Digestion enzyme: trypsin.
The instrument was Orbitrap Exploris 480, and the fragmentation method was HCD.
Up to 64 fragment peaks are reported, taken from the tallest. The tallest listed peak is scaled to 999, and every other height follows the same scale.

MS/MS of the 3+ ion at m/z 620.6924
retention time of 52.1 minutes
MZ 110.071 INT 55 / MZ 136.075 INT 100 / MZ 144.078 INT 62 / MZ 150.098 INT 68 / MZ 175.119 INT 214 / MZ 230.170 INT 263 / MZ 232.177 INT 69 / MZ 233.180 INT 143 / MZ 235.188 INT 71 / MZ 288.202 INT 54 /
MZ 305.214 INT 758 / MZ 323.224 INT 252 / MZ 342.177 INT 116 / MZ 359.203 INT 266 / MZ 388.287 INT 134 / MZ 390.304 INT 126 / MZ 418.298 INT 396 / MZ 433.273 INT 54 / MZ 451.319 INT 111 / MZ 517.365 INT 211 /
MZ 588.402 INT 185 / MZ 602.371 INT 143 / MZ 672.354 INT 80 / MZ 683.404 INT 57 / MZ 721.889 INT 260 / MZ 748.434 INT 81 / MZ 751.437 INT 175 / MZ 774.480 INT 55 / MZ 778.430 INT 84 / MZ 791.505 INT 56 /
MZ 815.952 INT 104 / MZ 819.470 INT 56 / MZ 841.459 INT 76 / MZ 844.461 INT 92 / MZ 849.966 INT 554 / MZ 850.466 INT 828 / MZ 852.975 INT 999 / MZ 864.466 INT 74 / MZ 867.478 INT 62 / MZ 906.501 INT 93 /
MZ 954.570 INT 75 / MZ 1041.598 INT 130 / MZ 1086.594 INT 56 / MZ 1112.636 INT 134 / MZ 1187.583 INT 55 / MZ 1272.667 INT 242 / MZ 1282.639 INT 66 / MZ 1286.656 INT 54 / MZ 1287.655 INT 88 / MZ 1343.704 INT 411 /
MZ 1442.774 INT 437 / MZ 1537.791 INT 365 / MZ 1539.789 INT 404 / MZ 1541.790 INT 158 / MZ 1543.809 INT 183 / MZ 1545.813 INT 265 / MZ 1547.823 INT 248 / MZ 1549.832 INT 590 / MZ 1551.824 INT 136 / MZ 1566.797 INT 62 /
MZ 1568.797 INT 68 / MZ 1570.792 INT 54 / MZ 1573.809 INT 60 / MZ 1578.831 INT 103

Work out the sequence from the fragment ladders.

A precursor at m/z 620.6924 with charge 3+ means a neutral mass of 1859.055 Da.

y fragments, read from the C-terminus, starting with one water and one proton (19.018):
y1 175.119: +156.101 = R
y3 359.203: +184.084 = possibly P + S
y4 791.505: +432.302 = K(+304.21)
y5 954.570: +163.065 = Y
y6 1041.598: +87.028 = S
y7 1112.636: +71.038 = A
y8 1272.667: +160.031 = C(+57.02)
y9 1343.704: +71.037 = A
y10 1442.774: +99.070 = V
From the final y ion to the whole peptide (MH+): 417.29 = L/I with the terminal +304.21

The b series is read from the N-terminus and starts from a proton (1.007):
b1 418.298: +417.291 = L/I with the terminal +304.21
b2 517.365: +99.067 = V
b3 588.402: +71.037 = A
b4 748.434: +160.032 = C(+57.02)
b5 819.470: +71.036 = A
b6 906.501: +87.031 = S

Partial sequence: (+304.21)-LVAC(+57.02)ASYK(+304.21)[gap 184.084]R. L is written for L/I.

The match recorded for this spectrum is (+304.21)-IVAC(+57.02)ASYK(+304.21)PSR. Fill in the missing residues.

PS weighs 184.085, for the gap of 184.084.
Calculated mass 1859.058 Da; observed 1859.055 Da.

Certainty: almost certain, 99%
Labelled peaks: 175.119 y_1 | 359.203 y_3 | 791.505 y_4 | 954.570 y_5 | 1041.598 y_6 | 1112.636 y_7 | 1272.667 y_8 | 1343.704 y_9 | 672.354 y_9++ | 1442.774 y_10 | 721.889 y_10++ | 418.298 b_1 | 517.365 b_2 | 588.402 b_3 | 748.434 b_4 | 819.470 b_5 | 906.501 b_6 | 751.437 b_8++ | 342.177 y_3-NH3 | 774.480 y_4-NH3 | 390.304 a_1 | 683.404 internal SYK(+304.21) | 136.075 imm(Y) | 305.214 intact tag